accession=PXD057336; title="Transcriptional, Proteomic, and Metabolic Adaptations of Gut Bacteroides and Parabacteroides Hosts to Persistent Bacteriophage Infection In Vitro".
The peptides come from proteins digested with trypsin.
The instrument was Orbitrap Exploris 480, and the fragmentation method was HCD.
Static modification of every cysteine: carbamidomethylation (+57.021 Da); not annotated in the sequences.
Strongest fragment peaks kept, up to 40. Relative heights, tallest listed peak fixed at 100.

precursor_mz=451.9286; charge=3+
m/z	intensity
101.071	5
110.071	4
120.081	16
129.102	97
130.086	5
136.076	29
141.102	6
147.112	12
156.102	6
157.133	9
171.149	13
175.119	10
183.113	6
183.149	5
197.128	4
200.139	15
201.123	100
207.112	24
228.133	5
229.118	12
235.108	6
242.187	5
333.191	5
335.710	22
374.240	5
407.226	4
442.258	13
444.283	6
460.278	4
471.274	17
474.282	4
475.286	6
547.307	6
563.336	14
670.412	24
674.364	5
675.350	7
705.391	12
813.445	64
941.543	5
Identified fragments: y1 +K 147.112 | y4 +AGV 374.240 | y8 813.445 | y8++ 407.226 | y9 +K 941.543 | y9++ 471.274 | y11++ +AL 563.336 | b2 +DI 229.118 | y1-H2O 129.102 | y1-NH3 130.086 | a2 201.123 | internal-AGV 228.133 | immonium Q 101.071
Proposed sequence: DIALKPDVQAGVK
Est. probability: 0.90
Modified residues: none
Chemical formula: C60H104N16O19
Error: -1.8 ppm
Bonds covered: 5 of 12
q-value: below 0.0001
Species: Bacteroides intestinalis
Measured neutral mass: 1352.764 Da
Residues whose order the peaks leave open: D1-I2, A3-L4, P6-Q9, A10-V12